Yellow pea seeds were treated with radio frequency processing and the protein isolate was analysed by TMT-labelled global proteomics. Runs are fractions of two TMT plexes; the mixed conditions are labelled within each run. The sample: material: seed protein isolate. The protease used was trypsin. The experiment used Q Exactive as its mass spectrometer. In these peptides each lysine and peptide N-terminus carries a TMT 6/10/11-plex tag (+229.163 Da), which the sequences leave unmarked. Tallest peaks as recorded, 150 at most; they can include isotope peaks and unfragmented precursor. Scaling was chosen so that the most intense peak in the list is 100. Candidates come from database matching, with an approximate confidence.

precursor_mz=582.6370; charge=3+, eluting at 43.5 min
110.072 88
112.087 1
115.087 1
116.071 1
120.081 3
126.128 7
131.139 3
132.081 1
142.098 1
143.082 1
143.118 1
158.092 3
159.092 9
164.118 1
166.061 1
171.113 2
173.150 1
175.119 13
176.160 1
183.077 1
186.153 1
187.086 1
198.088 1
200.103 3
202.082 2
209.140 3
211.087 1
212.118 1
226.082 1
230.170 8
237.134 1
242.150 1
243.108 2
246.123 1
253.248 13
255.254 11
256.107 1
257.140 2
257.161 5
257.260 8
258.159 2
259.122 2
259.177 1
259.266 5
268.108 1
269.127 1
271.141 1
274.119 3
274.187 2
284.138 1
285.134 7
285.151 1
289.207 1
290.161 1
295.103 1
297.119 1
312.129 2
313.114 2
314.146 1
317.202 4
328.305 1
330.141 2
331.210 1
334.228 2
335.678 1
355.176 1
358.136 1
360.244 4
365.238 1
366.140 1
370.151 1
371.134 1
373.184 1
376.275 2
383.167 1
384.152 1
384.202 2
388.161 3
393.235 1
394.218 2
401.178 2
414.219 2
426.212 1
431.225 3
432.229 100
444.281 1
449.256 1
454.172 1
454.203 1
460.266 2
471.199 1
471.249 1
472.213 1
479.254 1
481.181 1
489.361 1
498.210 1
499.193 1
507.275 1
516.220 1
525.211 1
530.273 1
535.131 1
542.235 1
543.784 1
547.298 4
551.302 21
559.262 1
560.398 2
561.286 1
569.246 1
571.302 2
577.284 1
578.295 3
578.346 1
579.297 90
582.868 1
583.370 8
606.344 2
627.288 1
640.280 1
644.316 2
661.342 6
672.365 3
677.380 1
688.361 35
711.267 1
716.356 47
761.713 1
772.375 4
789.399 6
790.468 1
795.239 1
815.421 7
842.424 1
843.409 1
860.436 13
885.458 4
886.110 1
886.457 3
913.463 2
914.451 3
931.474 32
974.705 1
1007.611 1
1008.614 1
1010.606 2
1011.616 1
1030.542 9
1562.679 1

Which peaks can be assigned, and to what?
immonium H = 110.07; immonium R-NH3 = 112.09; internal-AA-CO = 115.09; immonium F = 120.08; tag reporter = 126.13; tag reporter = 131.14; internal-AA = 143.08; internal-VA-CO = 143.12; y1-NH3 = 158.09; immonium W = 159.09; internal-VA = 171.11; y1 = 175.12; internal-AQ = 200.10; internal-NS = 202.08; internal-HV-CO = 209.14; tag ion = 230.17; internal-HV = 237.13; internal-VAA = 242.15; internal-QN = 243.11; internal-SW-CO = 246.12; internal-SW-H2O = 256.11; internal-FH-CO = 257.14; y2-NH3 = 257.16; internal-AAQ = 271.14; internal-SW = 274.12; y2 = 274.19; internal-FH = 285.13; a1 = 289.21; internal-QNS-H2O = 312.13; internal-AQN = 314.15; b1 = 317.20; internal-QNS = 330.14; internal-SWV-H2O = 355.18; internal-NSW-H2O = 370.15; internal-SWV = 373.18; internal-FHV = 384.20; internal-NSW = 388.16; internal-AQNS = 401.18; b2-H2O = 414.22; b2 = 432.23; y3 = 460.27; b7²⁺ = 479.25; internal-QNSW = 516.22; y4-NH3 = 530.27; y4 = 547.30; a3 = 551.30; b3-H2O = 561.29; b3 = 579.30; y5-NH3 = 644.32; y5 = 661.34; a4 = 688.36; b4 = 716.36; y6-NH3 = 772.38; y6 = 789.40; b5 = 815.42; y7-H2O = 842.42; y7-NH3 = 843.41; y7 = 860.44; y8-H2O = 913.46; y8-NH3 = 914.45; y8 = 931.47; y9 = 1030.54

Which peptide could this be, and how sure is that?
SDFHVAAQNSWVR
Conf.: near certain

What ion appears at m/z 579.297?
m/z 579.297: b3, the first 3 residues (SDF), charge 1+.

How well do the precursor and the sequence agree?
The calculated value is m/z 582.6355, and the resulting error is +2.5 ppm.

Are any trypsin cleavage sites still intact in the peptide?
No, none.

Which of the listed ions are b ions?
b1, b2, b3, b4, b5 and b7.